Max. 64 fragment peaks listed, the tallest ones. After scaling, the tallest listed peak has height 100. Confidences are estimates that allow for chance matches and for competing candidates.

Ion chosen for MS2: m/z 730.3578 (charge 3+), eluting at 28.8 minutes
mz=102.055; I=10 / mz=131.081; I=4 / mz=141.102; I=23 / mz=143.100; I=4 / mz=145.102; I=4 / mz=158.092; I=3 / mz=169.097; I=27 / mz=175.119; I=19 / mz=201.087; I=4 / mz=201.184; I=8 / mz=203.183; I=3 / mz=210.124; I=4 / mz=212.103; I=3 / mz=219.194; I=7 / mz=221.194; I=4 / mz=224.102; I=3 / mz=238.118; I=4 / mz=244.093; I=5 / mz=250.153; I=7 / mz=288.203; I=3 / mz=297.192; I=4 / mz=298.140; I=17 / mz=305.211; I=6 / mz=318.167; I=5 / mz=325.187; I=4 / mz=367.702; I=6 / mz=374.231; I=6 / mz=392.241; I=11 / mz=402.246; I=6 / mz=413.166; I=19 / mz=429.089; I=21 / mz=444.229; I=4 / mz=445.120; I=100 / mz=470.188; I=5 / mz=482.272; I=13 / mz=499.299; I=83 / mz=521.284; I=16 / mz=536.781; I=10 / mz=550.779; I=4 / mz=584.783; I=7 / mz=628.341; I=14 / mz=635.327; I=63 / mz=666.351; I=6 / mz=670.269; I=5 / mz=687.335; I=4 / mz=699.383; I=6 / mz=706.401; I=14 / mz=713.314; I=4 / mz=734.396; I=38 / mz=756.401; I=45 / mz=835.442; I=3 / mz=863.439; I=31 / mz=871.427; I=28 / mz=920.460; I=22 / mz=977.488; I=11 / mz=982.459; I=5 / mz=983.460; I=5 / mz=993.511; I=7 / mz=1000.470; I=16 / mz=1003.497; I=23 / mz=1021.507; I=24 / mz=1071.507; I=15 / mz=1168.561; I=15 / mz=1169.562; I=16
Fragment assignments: 175.119 y1, 288.203 y2, 402.246 y4, 499.299 y5, 250.153 y5^2+, 628.341 y6, 699.383 y7, 756.401 y8, 871.427 y9, 1000.470 y10, 1071.507 y11, 1168.561 y12, 584.783 y12^2+, 392.241 b1, 521.284 b2, 635.327 b3, 734.396 b4, 863.439 b5, 920.460 b6, 1021.507 b7, 158.092 y1-NH3, 482.272 y5-NH3, 982.459 y10-H2O, 1003.497 b7-H2O, 706.401 a4, 835.442 a5, 993.511 a7, 141.102 internal PA-CO, 169.097 internal PA, 201.087 internal AE, 212.103 internal PGG, 244.093 internal EN, 298.140 internal PAE, 325.187 internal PGGL, 413.166 internal PAED, 470.188 internal PAEDG, 102.055 E immonium, 305.211 tag ion, 983.460 y10-H2O 13C, 1169.562 y12 13C
Potential peptides: {"[+304.2054]-SENVEGTPAEDGAEPGGLR": "secure"}
Elemental formula: C83[13C]7H145N26[15N]O36 | Calculated mass: 2188.0551 Da | Explained intensity: 75% | Backbone bonds with an ion: 17 of 18 | Source protein: DNA topoisomerase 2 (Top2a, A0A8I6ADA9) | Precursor neutral mass: 2188.052 Da | Residues the ladder does not order: none

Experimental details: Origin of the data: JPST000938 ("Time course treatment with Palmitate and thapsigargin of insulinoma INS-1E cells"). The sample was sourced from Rattus rattus. Experimental condition: material: INS-1E insulinoma cells; strain: INS-1E. Protease: trypsin. Instrument = LTQ Orbitrap Velos; fragmentation = HCD.